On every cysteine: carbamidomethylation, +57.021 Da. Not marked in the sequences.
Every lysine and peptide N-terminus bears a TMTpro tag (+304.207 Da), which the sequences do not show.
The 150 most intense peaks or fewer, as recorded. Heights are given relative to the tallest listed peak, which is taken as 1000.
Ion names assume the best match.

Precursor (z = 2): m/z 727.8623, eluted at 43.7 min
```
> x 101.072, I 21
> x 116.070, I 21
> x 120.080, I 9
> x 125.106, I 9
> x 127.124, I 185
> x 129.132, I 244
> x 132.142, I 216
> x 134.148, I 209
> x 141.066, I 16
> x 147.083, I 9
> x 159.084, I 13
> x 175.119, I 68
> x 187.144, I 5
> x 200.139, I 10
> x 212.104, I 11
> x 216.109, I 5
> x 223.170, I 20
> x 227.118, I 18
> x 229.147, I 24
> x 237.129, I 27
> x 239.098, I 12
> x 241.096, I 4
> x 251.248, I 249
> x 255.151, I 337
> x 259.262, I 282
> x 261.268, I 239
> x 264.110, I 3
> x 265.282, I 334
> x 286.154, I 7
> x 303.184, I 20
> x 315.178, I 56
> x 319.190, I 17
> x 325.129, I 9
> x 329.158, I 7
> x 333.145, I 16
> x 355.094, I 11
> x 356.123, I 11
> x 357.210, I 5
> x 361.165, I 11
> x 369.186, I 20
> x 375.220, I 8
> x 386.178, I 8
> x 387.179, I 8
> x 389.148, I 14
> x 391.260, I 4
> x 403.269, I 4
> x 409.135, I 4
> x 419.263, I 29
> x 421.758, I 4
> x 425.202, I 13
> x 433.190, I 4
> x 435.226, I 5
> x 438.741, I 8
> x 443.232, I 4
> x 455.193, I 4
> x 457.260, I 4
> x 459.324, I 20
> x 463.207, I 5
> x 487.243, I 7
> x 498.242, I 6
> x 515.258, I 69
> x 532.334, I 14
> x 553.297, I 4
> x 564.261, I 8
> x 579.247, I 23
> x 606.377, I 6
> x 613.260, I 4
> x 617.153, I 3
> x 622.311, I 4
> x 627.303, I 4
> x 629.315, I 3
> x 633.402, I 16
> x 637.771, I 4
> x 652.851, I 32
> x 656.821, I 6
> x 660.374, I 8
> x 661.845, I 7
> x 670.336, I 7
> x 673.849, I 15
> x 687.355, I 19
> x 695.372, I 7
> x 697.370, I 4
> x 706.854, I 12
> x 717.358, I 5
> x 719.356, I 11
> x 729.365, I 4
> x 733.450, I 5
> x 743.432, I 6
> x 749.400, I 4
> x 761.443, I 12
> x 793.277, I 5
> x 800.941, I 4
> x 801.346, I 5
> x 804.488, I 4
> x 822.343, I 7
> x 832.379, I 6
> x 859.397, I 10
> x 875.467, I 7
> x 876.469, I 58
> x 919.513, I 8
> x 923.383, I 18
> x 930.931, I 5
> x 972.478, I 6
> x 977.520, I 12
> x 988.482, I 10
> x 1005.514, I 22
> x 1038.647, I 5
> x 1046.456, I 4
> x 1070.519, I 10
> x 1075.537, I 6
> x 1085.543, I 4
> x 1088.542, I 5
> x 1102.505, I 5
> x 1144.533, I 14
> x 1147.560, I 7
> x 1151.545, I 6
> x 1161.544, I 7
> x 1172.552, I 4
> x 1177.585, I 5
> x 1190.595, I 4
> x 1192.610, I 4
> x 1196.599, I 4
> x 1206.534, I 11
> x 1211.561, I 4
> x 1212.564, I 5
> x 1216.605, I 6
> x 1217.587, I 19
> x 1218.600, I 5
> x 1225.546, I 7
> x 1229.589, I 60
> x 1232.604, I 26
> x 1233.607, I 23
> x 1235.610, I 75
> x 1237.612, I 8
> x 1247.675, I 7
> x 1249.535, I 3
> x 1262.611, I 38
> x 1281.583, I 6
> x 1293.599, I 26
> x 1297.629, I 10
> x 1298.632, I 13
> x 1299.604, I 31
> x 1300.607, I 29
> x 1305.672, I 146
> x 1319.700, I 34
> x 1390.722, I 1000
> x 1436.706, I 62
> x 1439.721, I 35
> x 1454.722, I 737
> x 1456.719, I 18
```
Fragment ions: y1 +R at 175.119; y4 +EM[+15.9949]Q at 579.247; y6 +QD at 822.343; y7 +T at 923.383; b1 +N at 419.263; b2 +L at 532.334; b4 +TQ at 761.443; b5 +D at 876.469; b6 +E at 1005.514; y2-17 at 286.154; y3-17 at 433.190; y4-64 at 515.258; b4-18 at 743.432; b6-17 at 988.482; b7-64 at 1088.542; b8-64 at 1216.605; b8-18 at 1262.611; a1 at 391.260; a4 at 733.450; a6 at 977.520; parent-17^2+ at 719.356; parent at 1454.722; tag reporter at 127.124; tag reporter at 129.132; tag reporter at 132.142; tag reporter at 134.148
Suggested sequence: NLTQDEM[+15.9949]QR [0.90]
Modified residues: oxidation on M7
Molecular formula: C52[13C]7H100N16[15N]2O22S
Mass error: -3.8 ppm
Backbone bonds with an ion: 7 of 8
Protein match: Eukaryotic translation initiation factor 3 subunit A (EIF3A, A0A061IEX0)
Species: Cricetulus griseus

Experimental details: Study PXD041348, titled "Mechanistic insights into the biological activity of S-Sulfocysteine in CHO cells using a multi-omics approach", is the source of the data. Source species: Cricetulus griseus. Sample details: run type: fraction series; strain: CHO-K1 GS; material: cells; extract: tryptic peptides, high pH reversed-phase fraction; fraction: fraction 1. Digestion enzyme: trypsin. Analysis was carried out on timsTOF Pro.